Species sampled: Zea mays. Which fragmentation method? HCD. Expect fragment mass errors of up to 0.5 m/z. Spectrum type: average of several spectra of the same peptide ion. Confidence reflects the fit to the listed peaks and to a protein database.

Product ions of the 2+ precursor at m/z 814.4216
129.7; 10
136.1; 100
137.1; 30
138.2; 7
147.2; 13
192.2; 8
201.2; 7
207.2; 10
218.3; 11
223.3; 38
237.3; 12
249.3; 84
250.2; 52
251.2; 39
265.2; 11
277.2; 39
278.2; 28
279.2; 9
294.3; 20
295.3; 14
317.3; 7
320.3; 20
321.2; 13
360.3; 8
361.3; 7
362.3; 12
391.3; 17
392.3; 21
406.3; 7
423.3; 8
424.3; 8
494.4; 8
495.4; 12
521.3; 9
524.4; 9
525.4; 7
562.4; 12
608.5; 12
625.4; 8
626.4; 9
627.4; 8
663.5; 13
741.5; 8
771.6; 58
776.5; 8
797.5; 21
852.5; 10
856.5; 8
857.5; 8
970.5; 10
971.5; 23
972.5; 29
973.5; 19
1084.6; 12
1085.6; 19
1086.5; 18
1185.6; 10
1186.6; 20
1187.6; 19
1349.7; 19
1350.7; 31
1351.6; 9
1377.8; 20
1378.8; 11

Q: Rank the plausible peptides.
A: HIEEETLITGLNMK (0.99)

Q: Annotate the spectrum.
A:
223.3,a2
1350.7,b12
278.2,y2
392.3,y3
1377.8,y12
663.5,y6
147.2,y1
562.4,y5
362.3,b3-H2O
1378.8,y12 iso1
852.5,b7
1351.6,b12 iso1
776.5,y7
741.5,b13^2